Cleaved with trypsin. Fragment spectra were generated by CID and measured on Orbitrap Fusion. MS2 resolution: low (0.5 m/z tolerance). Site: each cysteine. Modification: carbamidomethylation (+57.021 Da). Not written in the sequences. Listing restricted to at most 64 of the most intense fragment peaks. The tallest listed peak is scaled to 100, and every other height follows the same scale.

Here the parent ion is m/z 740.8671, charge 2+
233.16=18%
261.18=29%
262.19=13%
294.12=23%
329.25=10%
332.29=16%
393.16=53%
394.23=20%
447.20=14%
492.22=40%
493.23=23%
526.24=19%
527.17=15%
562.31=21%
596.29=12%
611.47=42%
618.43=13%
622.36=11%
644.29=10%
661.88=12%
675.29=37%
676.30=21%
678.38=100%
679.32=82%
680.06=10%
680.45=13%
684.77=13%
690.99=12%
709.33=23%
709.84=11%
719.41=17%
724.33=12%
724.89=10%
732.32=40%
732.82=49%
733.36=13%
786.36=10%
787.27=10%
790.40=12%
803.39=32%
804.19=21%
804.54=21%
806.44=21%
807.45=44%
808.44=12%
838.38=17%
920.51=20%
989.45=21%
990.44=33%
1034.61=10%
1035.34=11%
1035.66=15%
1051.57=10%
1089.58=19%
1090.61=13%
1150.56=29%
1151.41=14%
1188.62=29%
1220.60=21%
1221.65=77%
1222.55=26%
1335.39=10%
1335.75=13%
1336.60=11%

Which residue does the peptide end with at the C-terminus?
Lysine, K.

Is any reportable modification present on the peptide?
Yes, it bears oxidation on M12.

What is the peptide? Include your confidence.
IFADDLQGEVVM[Oxidation]K - 99%

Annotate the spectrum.
233.16 a2, 261.18 b2, 294.12 y2, 332.29 b3, 393.16 y3, 447.20 b4, 492.22 y4, 562.31 b5, 675.29 b6, 678.38 y6, 732.32 precursor-H2O²⁺, 732.82 precursor-NH3²⁺, 786.36 b7-NH3, 803.39 b7, 804.19 b7 13C, 806.44 y7, 989.45 b9, 1034.61 y9, 1220.60 y11

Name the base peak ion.
For m/z 678.38, the assignment is y6: the last 6 residues (GEVVMK), charge 1+.